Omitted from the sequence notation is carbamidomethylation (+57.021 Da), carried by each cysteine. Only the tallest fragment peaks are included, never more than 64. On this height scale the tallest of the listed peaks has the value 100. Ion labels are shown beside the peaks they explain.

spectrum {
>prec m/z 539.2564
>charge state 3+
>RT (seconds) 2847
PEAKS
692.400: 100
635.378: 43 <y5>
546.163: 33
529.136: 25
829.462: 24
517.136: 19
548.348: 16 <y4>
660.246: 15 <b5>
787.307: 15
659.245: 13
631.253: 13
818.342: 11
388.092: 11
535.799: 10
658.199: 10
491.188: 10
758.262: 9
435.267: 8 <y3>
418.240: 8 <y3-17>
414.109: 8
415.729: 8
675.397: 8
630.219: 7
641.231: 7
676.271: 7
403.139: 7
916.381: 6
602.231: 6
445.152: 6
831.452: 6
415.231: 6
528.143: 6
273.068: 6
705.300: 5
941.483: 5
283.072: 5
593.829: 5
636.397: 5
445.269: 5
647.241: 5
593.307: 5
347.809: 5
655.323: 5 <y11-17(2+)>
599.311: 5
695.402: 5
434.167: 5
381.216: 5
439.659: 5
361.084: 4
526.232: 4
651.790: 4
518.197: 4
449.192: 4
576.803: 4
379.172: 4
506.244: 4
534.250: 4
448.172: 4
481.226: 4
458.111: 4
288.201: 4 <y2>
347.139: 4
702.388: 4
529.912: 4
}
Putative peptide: CEPLCSAYSLFLR [90%]
Molecular formula: C71H110N18O21S2
Calculated monoisotopic mass: 1614.7534 Da
Precursor error: -3.7 ppm
Bond coverage: 5 of 12
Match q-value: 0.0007

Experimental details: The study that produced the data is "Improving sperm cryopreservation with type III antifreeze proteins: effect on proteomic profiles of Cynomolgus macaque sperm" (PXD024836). The sample: organism: Macaca fascicularis; material: sperm. Digestion of the proteins employed trypsin. Note that the instrument was timsTOF Pro.